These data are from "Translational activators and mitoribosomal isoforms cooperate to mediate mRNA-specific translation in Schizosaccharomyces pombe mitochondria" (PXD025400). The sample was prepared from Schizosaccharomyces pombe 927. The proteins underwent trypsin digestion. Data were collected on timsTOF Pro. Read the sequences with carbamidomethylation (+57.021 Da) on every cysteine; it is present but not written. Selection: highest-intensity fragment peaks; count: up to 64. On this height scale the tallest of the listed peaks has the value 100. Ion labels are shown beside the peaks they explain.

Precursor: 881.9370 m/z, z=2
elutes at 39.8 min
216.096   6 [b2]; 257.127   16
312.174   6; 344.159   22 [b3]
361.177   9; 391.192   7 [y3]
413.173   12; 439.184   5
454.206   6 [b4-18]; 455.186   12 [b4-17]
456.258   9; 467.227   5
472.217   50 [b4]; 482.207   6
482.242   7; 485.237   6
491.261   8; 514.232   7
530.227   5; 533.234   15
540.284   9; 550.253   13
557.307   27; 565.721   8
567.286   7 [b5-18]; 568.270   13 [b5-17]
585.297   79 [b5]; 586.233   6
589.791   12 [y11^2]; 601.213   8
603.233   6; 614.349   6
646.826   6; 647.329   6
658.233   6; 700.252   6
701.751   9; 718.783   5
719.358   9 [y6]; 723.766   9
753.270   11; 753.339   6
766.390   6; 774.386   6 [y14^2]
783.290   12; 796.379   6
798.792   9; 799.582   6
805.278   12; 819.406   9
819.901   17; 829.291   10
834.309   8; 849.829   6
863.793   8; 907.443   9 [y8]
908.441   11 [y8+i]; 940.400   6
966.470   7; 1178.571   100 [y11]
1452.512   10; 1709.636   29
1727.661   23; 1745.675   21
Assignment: SQQQLPSSSTTQVSER
Posterior probability: 0.90
Not ruled out: none found
Mods: none | Molecular formula: C70H119N23O30 | Intensity explained: 43% | Bonds covered: 7 of 15 | Observed mass: 1761.859 Da